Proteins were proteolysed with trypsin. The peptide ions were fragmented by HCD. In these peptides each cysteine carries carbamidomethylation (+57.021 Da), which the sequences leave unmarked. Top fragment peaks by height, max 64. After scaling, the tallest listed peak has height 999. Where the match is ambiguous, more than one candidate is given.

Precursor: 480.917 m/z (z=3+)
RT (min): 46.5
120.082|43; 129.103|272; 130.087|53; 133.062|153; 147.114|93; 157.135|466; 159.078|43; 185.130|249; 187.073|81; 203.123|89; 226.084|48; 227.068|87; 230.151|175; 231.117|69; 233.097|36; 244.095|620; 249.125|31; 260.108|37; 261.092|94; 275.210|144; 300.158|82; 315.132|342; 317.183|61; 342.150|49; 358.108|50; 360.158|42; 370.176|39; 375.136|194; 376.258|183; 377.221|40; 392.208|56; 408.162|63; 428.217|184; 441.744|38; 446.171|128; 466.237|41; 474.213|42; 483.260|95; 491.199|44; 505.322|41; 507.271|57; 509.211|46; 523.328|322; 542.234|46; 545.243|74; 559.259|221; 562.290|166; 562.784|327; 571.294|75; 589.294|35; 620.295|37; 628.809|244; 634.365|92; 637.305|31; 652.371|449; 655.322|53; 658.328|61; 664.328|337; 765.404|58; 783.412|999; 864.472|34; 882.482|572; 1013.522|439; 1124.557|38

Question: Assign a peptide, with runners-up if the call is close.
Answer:
1. LADQMVMEFTKK: 0.99

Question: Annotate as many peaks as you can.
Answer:
m/z 783.412: y6
m/z 244.095: int. DQ
m/z 882.482: y7
m/z 157.135: a2
m/z 652.371: y5
m/z 1013.522: y8
m/z 315.132: int. ADQ
m/z 664.328: y11++
m/z 562.784: y9-NH3++
m/z 523.328: y4
m/z 129.103: y1-H2O
m/z 185.130: b2
m/z 628.809: y10++
m/z 559.259: b5
m/z 375.136: int. DQM
m/z 428.217: b4
m/z 376.258: y3
m/z 230.151: int. TK
m/z 562.290: y9-H2O++
m/z 275.210: y2
m/z 446.171: int. ADQM
m/z 261.092: int. ME
m/z 147.114: y1
m/z 634.365: y5-H2O
m/z 203.123: int. MV-CO
m/z 300.158: b3
m/z 187.073: int. AD
m/z 571.294: y9++
m/z 231.117: int. MV
m/z 408.162: int. MEF
m/z 658.328: b6
m/z 765.404: y6-H2O
m/z 392.208: y6++
m/z 130.087: y1-NH3
m/z 655.322: y11-H2O++
m/z 342.150: int. VME-H2O
m/z 542.234: b5-NH3
m/z 509.211: int. MEFT
m/z 491.199: int. MVME
m/z 159.078: int. AD-CO
m/z 120.082: Imm-F
m/z 360.158: int. VME
m/z 505.322: y4-H2O
m/z 377.221: int. FTK
m/z 441.744: y7++
m/z 1124.557: y9-NH3
m/z 620.295: y10-NH3++
m/z 260.108: int. QM
m/z 233.097: int. ME-CO
m/z 864.472: y7-H2O
m/z 249.125: int. FT

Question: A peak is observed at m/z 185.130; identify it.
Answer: m/z 185.130 is labelled b2, which refers to the first 2 residues (LA), charge 1+.

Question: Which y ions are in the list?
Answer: y1, y2, y3, y4, y5, y6, y7, y8, y9, y10 and y11.

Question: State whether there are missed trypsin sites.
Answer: missed=1; after K11.

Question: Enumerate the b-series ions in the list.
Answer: b2, b3, b4, b5 and b6.